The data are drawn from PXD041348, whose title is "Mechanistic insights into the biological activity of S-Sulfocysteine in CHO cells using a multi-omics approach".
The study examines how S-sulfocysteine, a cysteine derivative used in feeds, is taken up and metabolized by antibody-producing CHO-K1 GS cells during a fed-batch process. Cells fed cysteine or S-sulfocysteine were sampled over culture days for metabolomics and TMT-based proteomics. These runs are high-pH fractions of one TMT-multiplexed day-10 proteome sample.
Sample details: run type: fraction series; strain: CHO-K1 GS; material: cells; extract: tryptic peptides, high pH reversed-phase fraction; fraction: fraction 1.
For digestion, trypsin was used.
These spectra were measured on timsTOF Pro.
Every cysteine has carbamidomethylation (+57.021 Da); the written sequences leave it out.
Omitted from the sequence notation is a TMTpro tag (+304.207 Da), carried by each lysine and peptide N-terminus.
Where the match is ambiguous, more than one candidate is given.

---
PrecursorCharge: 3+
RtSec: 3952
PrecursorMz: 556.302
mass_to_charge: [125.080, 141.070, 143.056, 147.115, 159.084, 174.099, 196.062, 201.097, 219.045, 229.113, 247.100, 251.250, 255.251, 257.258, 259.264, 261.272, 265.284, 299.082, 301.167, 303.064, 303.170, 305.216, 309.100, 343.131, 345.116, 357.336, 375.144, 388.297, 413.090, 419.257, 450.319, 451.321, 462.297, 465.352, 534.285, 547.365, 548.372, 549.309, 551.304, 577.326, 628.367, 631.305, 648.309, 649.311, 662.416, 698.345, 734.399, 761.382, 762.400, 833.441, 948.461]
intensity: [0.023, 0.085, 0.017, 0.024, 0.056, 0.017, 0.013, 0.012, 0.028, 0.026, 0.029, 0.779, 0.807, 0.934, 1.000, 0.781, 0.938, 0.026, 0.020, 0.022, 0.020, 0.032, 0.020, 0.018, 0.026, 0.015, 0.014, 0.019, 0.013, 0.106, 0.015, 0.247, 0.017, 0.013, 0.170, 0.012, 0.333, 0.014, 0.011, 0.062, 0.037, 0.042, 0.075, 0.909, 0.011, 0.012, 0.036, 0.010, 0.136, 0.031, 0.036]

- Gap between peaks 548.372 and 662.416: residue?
  Delta = 114.044; match: asparagine (N) (residue mass 114.043).

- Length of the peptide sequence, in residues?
  A total of 10 residues.

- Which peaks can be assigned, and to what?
  451.32 = y1 +K; 548.37 = y2 +P; 662.42 = y3 +N; 419.26 = b1 +N; 534.29 = b2 +D; 649.31 = b3 +D; 762.40 = b4 +I; 833.44 = b5 +A; 948.46 = b6 +D; 631.31 = b3-H2O; 734.40 = a4; 305.22 = intact tag

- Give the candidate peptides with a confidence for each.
    NDDIADGNPK	0.99